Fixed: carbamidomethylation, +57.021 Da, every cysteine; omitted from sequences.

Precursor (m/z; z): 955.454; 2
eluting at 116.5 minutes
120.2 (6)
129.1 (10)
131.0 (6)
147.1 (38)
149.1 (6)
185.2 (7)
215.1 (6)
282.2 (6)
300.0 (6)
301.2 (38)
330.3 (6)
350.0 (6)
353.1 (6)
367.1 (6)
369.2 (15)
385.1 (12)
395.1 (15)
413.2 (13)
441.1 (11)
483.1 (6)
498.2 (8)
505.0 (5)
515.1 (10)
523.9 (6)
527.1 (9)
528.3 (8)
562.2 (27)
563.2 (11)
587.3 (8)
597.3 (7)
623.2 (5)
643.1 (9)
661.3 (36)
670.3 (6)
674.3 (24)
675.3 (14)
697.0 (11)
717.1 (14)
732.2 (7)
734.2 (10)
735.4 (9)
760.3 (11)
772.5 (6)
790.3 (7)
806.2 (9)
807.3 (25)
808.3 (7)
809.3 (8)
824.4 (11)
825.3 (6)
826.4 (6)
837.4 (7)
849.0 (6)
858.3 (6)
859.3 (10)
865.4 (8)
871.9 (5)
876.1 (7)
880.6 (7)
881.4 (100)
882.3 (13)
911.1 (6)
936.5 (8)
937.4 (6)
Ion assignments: 147.1 y1, 301.2 y3, 562.2 y6, 661.3 y7, 824.4 y8, 300.0 b3, 413.2 b4, 527.1 b5, 674.3 b6, 129.1 y1-H2O, 807.3 y8-NH3, 282.2 b3-H2O, 395.1 b4-H2O, 858.3 b8-H2O, 859.3 b8-NH3, 385.1 a4, 120.2 imm(F), 563.2 y6 isotope, 675.3 b6 isotope, 808.3 y8-NH3 isotope, 825.3 y8 isotope
Sequence: (-17.03)-QSTLNFDSPLYVGGM(+15.99)PGK
Chance of being right: 99%
PTMs: cyclisation to pyroglutamate on the N-terminus and oxidation on M15
Elemental formula: C85H128N20O28S
Calculated mass: 1908.8928 Da
Matched intensity: 44%
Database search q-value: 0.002
Organism: Mus musculus
Measured neutral mass: 1908.893 Da

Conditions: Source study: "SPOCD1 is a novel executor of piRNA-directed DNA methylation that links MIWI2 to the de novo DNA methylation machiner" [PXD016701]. This one is from Mus musculus. The sample: material: foetal testis; time: embryonic day 16.5; genotype: wild type; treatment: benzonase; extract: anti-HA immunoprecipitation. The proteins underwent trypsin digestion. The mass spectrometer used was Orbitrap Fusion Lumos, with HCD as the fragmentation method. Fragment m/z values are accurate only to about 0.5.